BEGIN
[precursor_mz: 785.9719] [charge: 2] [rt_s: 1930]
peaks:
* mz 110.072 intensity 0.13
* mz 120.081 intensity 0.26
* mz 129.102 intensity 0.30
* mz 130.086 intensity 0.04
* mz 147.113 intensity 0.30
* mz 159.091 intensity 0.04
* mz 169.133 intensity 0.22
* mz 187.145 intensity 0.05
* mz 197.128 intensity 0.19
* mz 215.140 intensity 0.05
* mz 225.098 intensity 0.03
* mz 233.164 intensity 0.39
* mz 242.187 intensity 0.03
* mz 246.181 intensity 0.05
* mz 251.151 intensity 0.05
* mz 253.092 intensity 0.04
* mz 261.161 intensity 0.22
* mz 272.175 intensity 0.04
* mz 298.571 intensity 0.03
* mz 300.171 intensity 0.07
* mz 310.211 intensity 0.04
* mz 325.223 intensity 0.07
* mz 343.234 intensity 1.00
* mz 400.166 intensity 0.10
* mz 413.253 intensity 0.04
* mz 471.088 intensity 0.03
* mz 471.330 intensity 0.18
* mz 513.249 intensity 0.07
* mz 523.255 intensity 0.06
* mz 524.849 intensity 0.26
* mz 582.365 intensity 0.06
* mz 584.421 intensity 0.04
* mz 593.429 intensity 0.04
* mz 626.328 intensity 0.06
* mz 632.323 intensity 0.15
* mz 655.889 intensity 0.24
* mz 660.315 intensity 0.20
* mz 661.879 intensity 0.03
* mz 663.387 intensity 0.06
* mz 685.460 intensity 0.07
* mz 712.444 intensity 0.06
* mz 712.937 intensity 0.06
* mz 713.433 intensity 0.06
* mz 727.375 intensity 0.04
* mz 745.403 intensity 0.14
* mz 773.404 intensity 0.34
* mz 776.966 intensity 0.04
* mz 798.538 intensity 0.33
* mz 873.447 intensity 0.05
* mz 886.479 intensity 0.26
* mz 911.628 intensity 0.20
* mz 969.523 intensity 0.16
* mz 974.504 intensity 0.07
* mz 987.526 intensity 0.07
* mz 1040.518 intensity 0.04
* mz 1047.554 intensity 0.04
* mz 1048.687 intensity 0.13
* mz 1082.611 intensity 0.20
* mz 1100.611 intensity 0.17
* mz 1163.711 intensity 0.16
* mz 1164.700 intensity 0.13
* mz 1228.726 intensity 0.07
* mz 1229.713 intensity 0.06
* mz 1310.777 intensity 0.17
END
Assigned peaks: y1 (147.113); y2 (246.181); y3 (343.234); y4 (471.330); y5 (584.421); y6 (685.460); y7 (798.538); y8 (911.628); y9 (1048.687); y9^2 (524.849); y10 (1163.711); y10^2 (582.365); y11 (1310.777); y11^2 (655.889); y12^2 (712.444); b2 (261.161); b4 (523.255); b5 (660.315); b6 (773.404); b7 (886.479); b8 (987.526); b9 (1100.611); b10 (1228.726); b11^2 (663.387); y1-H2O (129.102); y1-NH3 (130.086); y3-H2O (325.223); b8-H2O (969.523); b9-H2O (1082.611); a2 (233.164); a5 (632.323); a6 (745.403); prec-H2O^2 (776.966); internal PV-CO (169.133); internal LT-CO (187.145); internal PV (197.128); internal LT (215.140); internal DH-CO (225.098); internal LK (242.187); internal HL (251.151); internal DH (253.092); internal LFDH (513.249); imm. H (110.072); imm. F (120.081)
First choice: FLFDHLLTLKPVK
How sure: 0.99
Could also be: -
Monoisotopic mass: 1569.9283 Da; Source protein: Eukaryotic translation initiation factor 3 subunit M (EIF3M, Q7L2H7); Position in protein: 218-230; Residues the ladder does not order: none

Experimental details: The sample was sourced from Homo sapiens. Sample conditions: run type: fraction series; strain: Hep3B; material: cells; health: hepatocellular carcinoma; method: Q Exactive, data-dependent LC-MS/MS; fraction: fraction 23. Fragmentation | HCD.